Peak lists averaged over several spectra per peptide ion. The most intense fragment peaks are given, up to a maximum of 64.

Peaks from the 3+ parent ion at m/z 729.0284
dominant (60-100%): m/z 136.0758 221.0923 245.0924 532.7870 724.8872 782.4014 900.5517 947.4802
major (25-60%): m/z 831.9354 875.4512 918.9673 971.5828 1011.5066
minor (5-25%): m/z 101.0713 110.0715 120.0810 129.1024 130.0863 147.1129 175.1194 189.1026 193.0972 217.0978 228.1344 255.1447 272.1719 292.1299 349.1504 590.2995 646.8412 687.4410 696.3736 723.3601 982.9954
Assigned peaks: y1 +R (175.1194), y2 +P (272.1719), y9 2+ (532.7870), y10 2+ +D (590.2995), y11 2+ +I (646.8412), y12 2+ +V (696.3736), y13 2+ +G (724.8872), y14 2+ +N[+0.9840] (782.4014), y15 2+ +V (831.9354), y16 2+ +S (875.4512), y17 2+ +S (918.9673), y18 2+ +G (947.4802), y19 2+ +A (982.9954), y20 2+ +G (1011.5066), b2 +YG (221.0923), b3 +A (292.1299), b4 +G (349.1504), y2-NH3 (255.1447), a2 (193.0972), Y immonium (136.0758)
Call: YGAGSSVN[+0.9840]GVIDTRYGALMPR (0.99)
Elemental formula: C94H149N27O31S
Bond coverage: 14 of 20

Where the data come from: Organism of origin: Escherichia coli. Precursors were fragmented using HCD.